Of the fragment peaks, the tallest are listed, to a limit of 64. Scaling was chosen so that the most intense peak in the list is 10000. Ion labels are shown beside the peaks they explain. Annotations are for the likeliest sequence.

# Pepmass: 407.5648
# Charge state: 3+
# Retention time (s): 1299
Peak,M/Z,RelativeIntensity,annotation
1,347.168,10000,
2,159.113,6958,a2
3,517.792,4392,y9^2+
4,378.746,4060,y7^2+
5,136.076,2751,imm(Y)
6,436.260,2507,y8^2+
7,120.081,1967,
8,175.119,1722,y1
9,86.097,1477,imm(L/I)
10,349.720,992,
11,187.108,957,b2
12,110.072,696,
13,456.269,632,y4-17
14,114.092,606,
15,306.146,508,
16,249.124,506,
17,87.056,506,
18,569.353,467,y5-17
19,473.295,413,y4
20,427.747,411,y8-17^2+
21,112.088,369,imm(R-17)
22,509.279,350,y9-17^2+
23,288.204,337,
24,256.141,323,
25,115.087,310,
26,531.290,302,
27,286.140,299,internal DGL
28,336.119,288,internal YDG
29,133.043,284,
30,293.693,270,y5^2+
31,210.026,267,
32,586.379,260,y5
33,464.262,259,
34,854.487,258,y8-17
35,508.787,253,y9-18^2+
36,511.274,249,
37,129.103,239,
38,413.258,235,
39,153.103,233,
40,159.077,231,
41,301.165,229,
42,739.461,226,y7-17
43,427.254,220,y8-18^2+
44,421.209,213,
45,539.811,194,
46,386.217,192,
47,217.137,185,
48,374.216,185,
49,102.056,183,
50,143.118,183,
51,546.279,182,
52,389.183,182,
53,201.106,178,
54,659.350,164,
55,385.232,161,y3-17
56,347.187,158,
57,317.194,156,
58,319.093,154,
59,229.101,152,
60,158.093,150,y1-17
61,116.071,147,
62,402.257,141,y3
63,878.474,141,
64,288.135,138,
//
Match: SVYDGLIAARR
Match confidence: high
Mods: none
Elemental formula: C53H89N17O16
Matched intensity: 57%
Bonds covered: 7 of 10
Protein's organism: Candidatus Nitrospira
Order not fixed by the main ion series: S1-V2, G5-L6, A9-R10

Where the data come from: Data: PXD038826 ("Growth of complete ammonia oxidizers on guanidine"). Source species: Candidatus Nitrospira inopinata. Digest: trypsin. For these measurements the instrument was Q Exactive HF and fragmentation was done by HCD.